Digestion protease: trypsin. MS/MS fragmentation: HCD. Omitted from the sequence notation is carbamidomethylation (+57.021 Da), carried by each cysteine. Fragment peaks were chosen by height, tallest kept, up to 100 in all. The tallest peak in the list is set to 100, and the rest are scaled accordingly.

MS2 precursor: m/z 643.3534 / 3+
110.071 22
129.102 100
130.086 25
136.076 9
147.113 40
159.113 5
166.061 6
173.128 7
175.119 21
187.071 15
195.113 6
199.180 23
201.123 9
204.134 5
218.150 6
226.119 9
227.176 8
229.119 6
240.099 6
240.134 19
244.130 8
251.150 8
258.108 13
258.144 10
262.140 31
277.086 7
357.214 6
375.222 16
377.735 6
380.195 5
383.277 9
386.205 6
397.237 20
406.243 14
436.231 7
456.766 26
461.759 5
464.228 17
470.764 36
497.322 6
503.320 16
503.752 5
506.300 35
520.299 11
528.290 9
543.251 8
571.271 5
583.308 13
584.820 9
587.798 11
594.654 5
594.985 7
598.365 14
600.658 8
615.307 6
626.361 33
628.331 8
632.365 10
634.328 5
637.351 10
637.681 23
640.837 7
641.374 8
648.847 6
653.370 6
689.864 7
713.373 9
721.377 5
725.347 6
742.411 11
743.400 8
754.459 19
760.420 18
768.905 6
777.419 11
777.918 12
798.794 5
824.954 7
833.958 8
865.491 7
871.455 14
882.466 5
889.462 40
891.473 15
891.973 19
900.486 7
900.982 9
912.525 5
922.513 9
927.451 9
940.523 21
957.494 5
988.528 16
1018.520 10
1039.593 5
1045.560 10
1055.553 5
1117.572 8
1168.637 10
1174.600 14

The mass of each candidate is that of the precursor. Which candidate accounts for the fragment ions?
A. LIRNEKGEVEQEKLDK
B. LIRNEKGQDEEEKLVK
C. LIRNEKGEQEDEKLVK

Candidate A.

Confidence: 99%
Assignments: 129.102 is y1-H2O; 130.086 is y1-NH3; 147.113 is y1; 187.071 is int. GE; 199.180 is a2; 201.123 is int. EV-CO; 227.176 is b2; 229.119 is int. EV; 240.099 is int. EQ-H2O; 240.134 is int. EK-H2O; 244.130 is y2-H2O; 258.108 is int. EQ; 258.144 is int. EK; 262.140 is y2; 357.214 is y3-H2O; 375.222 is y3; 377.735 is b6++; 383.277 is b3; 386.205 is int. QEK; 397.237 is b7-H2O++; 406.243 is b7++; 436.231 is y7-H2O++; 461.759 is b8-H2O++; 470.764 is b8++; 497.322 is b4; 503.320 is y4; 520.299 is b9++; 528.290 is int. RNEK; 584.820 is b10++; 587.798 is y10++; 598.365 is a5; 626.361 is b5; 632.365 is y5; 637.351 is precursor-H2O+++; 637.681 is precursor-NH3+++; 648.847 is b11++; 713.373 is b12++; 742.411 is y6-H2O; 743.400 is y6-NH3; 754.459 is b6; 760.420 is y6; 768.905 is b13-NH3++; 777.419 is b13++; 777.918 is b13++ isotope; 824.954 is b14-H2O++; 833.958 is b14++; 871.455 is y7-H2O; 882.466 is b15-H2O++; 889.462 is y7; 891.473 is b15++; 891.973 is b15++ isotope; 912.525 is a8; 922.513 is b8-H2O; 940.523 is b8; 988.528 is y8; 1039.593 is b9; 1117.572 is y9; 1168.637 is b10; 1174.600 is y10